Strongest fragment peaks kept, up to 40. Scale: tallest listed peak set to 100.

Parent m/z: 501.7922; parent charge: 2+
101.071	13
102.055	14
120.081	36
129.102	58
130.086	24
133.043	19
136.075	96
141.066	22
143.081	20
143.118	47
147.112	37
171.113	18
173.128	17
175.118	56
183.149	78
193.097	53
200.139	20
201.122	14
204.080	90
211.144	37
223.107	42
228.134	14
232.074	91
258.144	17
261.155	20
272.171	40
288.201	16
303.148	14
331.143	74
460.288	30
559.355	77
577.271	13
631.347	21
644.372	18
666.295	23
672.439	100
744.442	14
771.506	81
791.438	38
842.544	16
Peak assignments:
- y1+ +R, 175.12
- y2+ +I, 288.20
- y4+ +AT, 460.29
- y5+ +V, 559.36
- y6+ +I, 672.44
- y7+ +V, 771.51
- y8+ +A, 842.54
- b2+ +C(+57.02)A, 232.07
- b3+ +V, 331.14
- a1+, 133.04
- a2+, 204.08
- a3+, 303.15
- int. AV-CO, 143.12
- int. AV, 171.11
Proposed sequence: C(+57.02)AVIVATIR
How sure: 0.99
Calculated monoisotopic mass: 1001.5692 Da
Share of listed intensity explained: 48%
Backbone bonds with an ion: 7 of 8
Source protein: formate--tetrahydrofolate ligase (Mp_7g15390, A0AAF6BZV5)
Residues: 393-401
Protein's organism: Marchantia polymorpha
Measured neutral mass: 1001.570 Da

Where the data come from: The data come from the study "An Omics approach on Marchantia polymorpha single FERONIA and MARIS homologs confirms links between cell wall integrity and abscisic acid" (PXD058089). The biological source of the sample is Marchantia polymorpha. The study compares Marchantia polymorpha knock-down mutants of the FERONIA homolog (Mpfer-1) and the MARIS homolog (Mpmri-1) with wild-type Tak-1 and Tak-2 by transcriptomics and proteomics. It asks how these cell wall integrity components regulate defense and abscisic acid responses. For digestion, trypsin was used. Fragmentation: HCD; instrument: Q Exactive Plus.